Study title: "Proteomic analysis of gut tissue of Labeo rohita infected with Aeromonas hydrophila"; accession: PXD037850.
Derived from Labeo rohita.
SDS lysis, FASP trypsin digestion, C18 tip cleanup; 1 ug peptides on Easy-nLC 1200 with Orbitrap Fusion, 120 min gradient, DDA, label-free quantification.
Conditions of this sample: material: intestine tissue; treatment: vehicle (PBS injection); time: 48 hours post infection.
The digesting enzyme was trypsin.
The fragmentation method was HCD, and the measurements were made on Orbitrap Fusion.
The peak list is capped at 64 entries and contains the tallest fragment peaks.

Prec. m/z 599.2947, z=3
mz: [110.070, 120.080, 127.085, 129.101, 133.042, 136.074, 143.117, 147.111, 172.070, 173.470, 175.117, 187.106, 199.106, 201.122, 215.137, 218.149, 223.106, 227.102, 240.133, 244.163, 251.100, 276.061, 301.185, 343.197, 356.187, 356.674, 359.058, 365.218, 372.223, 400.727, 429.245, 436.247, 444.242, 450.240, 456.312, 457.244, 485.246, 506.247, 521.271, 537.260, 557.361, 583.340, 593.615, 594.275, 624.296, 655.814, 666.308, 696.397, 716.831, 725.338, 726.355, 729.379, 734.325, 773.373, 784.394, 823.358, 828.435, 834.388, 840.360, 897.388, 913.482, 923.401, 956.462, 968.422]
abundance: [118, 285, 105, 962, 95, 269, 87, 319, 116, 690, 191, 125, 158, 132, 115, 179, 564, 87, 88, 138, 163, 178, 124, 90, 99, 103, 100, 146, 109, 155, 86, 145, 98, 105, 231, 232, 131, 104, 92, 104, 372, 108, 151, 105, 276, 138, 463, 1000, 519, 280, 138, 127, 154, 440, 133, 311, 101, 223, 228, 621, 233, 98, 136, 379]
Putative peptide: KDLEKDVAGDTSGDFAK, almost certain, 99%
Mods: none; Molecular formula: C76H122N20O30; Share of listed intensity explained: 38%; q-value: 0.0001; Protein's organism: Labeo rohita; Measured neutral mass: 1794.862 Da
What each peak is: y1 at 147.111, y2 at 218.149, y3 at 365.218, y5 at 537.260, y6 at 624.296, y7 at 725.338, y8 at 840.360, y9 at 897.388, y10 at 968.422, y13^2 at 655.814, y16^2 at 834.388, b6 at 729.379, b7 at 828.435, b8^2 at 450.240, y1-18 at 129.101, y2-17 at 201.122, y8-17 at 823.358, b2-17 at 227.102, b6-18^2 at 356.187, b6-17^2 at 356.674, precursor-17^3 at 593.615, int KDV at 343.197, imm(F) at 120.080